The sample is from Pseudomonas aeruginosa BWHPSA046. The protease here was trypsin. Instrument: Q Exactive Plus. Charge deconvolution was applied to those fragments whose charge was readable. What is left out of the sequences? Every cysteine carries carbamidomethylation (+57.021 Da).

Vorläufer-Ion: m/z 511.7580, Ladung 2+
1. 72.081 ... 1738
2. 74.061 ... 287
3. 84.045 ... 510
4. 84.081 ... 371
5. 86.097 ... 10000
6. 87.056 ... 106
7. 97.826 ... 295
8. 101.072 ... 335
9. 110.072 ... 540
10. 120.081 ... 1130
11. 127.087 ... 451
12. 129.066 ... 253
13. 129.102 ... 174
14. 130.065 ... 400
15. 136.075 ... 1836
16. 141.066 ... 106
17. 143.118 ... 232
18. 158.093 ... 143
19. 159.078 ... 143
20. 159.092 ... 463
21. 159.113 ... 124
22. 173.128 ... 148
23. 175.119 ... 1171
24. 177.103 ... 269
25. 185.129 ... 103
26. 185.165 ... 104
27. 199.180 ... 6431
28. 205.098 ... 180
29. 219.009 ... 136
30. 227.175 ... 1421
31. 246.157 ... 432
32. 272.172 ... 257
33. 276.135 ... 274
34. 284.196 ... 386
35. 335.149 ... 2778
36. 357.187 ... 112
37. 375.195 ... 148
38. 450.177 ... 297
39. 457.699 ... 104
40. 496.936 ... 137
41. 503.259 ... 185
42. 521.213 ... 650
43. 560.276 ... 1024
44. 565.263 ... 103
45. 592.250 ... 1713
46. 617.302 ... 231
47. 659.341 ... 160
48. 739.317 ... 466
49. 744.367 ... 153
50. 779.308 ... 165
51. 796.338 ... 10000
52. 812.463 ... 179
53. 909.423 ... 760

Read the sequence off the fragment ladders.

Precursor m/z 511.7580, charge 2+, neutral mass 1021.501 Da.

Starting from water plus a proton (19.018), the y series reads from the C-terminus:
y1 175.119: +156.101 = R
y2 335.149: +160.030 = C(+57.02)
y3 450.177: +115.028 = D
y4 521.213: +71.036 = A
y5 592.250: +71.037 = A
y6 739.317: +147.067 = F
y7 796.338: +57.021 = G
y8 909.423: +113.085 = L/I
The last y ion falls 113.09 short of MH+, which corresponds to L/I

The b-ion series, read from the N-terminus, with a start of 1.007 (one proton):
b2 227.175: +226.168 = a gap consistent with L/I + L/I
b3 284.196: +57.021 = G

LIGFAADCR matches; calculated mass 1021.502 Da. The ladders do not distinguish L from I.

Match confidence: very strong
Fragment ions:
imm. L/I: 86.10
imm. F: 120.08
y1-NH3: 158.09
y1: 175.12
internal GF-CO: 177.10
a2: 199.18
internal GF: 205.10
b2: 227.18
internal GFA: 276.14
b3: 284.20
y2: 335.15
y3: 450.18
y4: 521.21
y5: 592.25
y6: 739.32
y7-NH3: 779.31
y7: 796.34
y8: 909.42